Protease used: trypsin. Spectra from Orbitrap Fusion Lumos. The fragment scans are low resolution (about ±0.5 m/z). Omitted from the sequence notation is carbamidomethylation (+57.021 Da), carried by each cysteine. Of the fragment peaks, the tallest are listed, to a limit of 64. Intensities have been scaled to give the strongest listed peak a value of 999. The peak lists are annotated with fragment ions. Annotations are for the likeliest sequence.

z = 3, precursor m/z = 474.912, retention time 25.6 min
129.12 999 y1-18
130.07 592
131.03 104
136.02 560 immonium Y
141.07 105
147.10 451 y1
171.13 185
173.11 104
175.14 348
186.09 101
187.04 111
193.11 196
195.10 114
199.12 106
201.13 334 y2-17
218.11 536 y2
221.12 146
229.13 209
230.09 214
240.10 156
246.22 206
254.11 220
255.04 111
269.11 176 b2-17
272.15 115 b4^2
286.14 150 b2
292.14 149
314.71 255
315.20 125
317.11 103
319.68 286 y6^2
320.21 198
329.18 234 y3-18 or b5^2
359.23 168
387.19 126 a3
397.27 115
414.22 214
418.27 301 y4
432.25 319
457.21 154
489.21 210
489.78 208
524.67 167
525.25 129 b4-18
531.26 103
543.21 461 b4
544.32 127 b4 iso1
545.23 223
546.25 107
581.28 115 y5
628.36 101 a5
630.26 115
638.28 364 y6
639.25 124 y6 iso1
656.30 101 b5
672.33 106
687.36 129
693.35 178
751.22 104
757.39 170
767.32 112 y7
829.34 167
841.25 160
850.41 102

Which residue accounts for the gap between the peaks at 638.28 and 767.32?
The gap comes to 129.04. The residue that fits is glutamate (E), residue mass 129.04.

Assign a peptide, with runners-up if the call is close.
#1 EREKLEGYAEAK | 99%

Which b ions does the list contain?
b2, b4 and b5.

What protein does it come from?
Valine--tRNA ligase (valS, Q8XCB3), residues 927 to 938.